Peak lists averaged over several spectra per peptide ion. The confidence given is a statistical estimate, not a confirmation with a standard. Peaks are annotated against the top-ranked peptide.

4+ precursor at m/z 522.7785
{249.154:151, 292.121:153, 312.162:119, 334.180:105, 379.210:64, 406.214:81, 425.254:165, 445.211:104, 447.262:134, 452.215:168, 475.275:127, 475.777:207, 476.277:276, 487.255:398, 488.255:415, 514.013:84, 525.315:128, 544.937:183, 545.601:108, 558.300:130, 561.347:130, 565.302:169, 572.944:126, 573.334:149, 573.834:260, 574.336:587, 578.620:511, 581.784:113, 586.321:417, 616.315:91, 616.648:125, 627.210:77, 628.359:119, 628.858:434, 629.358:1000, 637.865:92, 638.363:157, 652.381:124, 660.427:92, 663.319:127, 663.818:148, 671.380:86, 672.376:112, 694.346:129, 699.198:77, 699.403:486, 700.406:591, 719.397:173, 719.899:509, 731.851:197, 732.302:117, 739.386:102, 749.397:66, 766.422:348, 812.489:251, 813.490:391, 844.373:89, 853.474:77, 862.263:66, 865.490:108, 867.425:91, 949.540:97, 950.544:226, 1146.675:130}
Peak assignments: y3 425.25, y5 652.38, y6 766.42, y7 865.49, y10++ 663.32, y11++ 731.85, y13+++ 544.94, y14++ 867.43, y14+++ 578.62, y15+++ 616.32, y6-NH3 749.40, y15+++ isotope 616.65, y10++ isotope 663.82
Suggested sequence: QLLTGLHYC[Carbamidomethyl]HVNQVLHR - very strong, 99%
Mods: carbamidomethylation on C9; Matched intensity: 18%

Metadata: The biological material was derived from Zea mays. MS2 fragmentation method: CID.